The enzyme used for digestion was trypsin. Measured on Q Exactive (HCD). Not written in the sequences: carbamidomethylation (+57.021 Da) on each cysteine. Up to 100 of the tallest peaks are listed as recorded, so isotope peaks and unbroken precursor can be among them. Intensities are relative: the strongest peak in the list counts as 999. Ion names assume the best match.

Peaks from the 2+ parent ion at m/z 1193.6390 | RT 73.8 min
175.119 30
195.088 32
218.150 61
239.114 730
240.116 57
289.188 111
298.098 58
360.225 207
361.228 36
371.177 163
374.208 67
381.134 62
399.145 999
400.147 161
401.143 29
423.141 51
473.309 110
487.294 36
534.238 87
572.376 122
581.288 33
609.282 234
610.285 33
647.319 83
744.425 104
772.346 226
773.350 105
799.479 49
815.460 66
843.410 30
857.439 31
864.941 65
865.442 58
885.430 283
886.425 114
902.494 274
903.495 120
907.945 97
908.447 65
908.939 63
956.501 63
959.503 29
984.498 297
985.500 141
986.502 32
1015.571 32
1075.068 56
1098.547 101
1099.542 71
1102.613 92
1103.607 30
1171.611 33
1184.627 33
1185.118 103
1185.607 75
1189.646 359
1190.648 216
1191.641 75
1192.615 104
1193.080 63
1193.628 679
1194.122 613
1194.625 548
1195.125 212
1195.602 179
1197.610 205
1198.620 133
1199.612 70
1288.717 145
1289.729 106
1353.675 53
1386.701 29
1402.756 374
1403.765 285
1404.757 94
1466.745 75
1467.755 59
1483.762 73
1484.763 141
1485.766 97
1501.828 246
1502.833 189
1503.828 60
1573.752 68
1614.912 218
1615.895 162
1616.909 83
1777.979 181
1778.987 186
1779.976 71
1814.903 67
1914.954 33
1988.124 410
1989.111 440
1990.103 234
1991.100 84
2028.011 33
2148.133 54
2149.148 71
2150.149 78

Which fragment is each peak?
218.150 → y2
289.188 → y3
360.225 → y4
473.309 → y5
572.376 → y6
744.425 → y8
815.460 → y9
902.494 → y10
1015.571 → y11
1102.613 → y12
1189.646 → y13
1288.717 → y14
1402.756 → y15
1501.828 → y16
1614.912 → y17
1777.979 → y18
1988.124 → y20
2148.133 → y21
239.114 → b2
399.145 → b3
609.282 → b5
772.346 → b6
885.430 → b7
984.498 → b8
1098.547 → b9
1197.610 → b10
1484.763 → b13
907.945 → b17++
381.134 → b3-H2O
1353.675 → b12-H2O
1466.745 → b13-H2O
581.288 → a5
857.439 → a7
956.501 → a8
1184.627 → prec-H2O++
1185.118 → prec-NH3++
1193.628 → prec++
298.098 → internal HC
371.177 → internal CPI
374.208 → internal PIY
487.294 → internal PIYL
534.238 → internal CPIY
240.116 → b2 13C
361.228 → y4 13C
400.147 → b3 13C
610.285 → b5 13C
773.350 → b6 13C
903.495 → y10 13C
908.447 → b17++ 13C
985.500 → b8 13C
986.502 → b8 13C2
1099.542 → b9 13C
1103.607 → y12 13C
1190.648 → y13 13C
1194.122 → prec++ 13C
1194.625 → prec++ 13C2
1195.125 → prec++ 13C3
1198.620 → b10 13C
1289.729 → y14 13C
1403.765 → y15 13C
1404.757 → y15 13C2
1467.755 → b13-H2O 13C
1485.766 → b13 13C
1502.833 → y16 13C
1503.828 → y16 13C2
1778.987 → y18 13C
1779.976 → y18 13C2
1989.111 → y20 13C
1990.103 → y20 13C2
1991.100 → y20 13C3
2149.148 → y21 13C
2150.149 → y21 13C2

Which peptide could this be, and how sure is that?
THCPIYLVNVSSISAGDVIAAAK
Assignment confidence: 0.90

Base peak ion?
The ion b3 accounts for m/z 399.145: the first 3 residues (THC), charge 1+.